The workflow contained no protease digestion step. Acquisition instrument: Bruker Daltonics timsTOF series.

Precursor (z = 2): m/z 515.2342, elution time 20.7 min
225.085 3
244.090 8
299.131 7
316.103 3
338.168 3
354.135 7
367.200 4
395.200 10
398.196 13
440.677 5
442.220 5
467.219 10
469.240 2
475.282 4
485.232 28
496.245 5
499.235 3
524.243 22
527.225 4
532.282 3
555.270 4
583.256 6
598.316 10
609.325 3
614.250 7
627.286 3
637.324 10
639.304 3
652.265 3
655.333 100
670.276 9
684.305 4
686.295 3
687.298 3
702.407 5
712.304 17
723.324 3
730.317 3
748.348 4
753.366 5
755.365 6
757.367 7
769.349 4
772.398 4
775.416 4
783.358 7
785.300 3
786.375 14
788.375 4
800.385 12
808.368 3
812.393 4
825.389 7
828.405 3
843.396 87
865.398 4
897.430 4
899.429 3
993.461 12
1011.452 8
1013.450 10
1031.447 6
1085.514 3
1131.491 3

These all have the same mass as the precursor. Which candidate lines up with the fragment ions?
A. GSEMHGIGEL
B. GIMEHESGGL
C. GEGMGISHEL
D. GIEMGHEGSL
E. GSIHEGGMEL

C

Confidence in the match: 0.99
Marked peaks: [(244.090, "b3"), (354.135, "int(SHE)"), (395.200, "int(GISH)"), (398.196, "y3"), (440.677, "b9-H2O++"), (467.219, "y4-H2O"), (485.232, "y4"), (527.225, "b6-H2O"), (598.316, "y5"), (614.250, "b7-H2O"), (637.324, "y6-H2O"), (655.333, "y6"), (786.375, "y7"), (825.389, "y8-H2O"), (843.396, "y8")]